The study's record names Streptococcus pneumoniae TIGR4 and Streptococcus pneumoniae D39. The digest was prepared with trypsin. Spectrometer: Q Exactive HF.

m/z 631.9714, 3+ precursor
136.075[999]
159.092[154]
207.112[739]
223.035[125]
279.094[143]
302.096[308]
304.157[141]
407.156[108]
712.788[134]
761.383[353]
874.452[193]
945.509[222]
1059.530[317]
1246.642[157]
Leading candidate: AYDADLWNAIAKEEER, 90%
Modifications: none
Formula: C83H124N22O29
Calculated mass: 1892.8905 Da
Error: +1.0 ppm
Share of listed intensity explained: 73%
Bond coverage: 3 of 15
Protein match: Serine hydroxymethyltransferase (glyA, Q04KR0)
Protein positions: 10-25
Organism: Streptococcus pneumoniae
Fragment assignments:
ion	m/z
immonium Y	136.075
immonium W	159.092
a2	207.112
internal-YD	279.094
internal-DAD	302.096
y2	304.157
y7	874.452
y9	1059.530